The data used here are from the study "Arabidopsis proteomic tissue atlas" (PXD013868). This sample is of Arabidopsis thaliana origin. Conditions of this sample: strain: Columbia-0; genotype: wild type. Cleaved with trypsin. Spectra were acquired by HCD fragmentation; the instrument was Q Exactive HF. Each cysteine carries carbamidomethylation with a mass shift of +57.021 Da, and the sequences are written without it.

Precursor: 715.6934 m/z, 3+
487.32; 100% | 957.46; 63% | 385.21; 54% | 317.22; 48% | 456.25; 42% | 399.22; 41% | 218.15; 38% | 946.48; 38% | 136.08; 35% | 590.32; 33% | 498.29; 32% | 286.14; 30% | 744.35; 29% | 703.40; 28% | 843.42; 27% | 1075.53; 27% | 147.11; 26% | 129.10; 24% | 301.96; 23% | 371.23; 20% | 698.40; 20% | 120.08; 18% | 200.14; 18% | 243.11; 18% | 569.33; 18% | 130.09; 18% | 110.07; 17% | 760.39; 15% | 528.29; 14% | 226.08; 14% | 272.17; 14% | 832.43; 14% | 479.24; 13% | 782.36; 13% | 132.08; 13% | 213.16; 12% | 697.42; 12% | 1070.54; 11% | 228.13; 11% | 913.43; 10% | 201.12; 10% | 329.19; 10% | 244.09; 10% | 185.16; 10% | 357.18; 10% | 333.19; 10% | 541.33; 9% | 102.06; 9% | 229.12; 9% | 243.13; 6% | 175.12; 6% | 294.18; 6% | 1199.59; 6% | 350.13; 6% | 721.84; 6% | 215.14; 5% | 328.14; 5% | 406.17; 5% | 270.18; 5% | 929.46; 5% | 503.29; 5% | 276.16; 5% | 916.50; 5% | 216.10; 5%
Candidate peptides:
#1 ITREDEVNIENEISNLEK - 99%
Modifications: none; Calculated monoisotopic mass: 2144.0597 Da; Share of listed intensity explained: 38%; Bonds covered: 12 of 17; Precursor neutral mass: 2144.058 Da; Order taken from the database: I1-T2, R3-E6, N15-L16
Fragment ions:
147.11: y1
276.16: y2
503.29: y4
590.32: y5
703.40: y6
832.43: y7
946.48: y8
1075.53: y9
215.14: b2
744.35: b6
843.42: b7
957.46: b8
479.24: b8(2+)
1070.54: b9
1199.59: b10
721.84: b12(2+)
129.10: y1-H2O
130.09: y1-NH3
371.23: y3-H2O
929.46: y8-NH3
357.18: internal NIE
456.25: internal EVNI
102.06: E immonium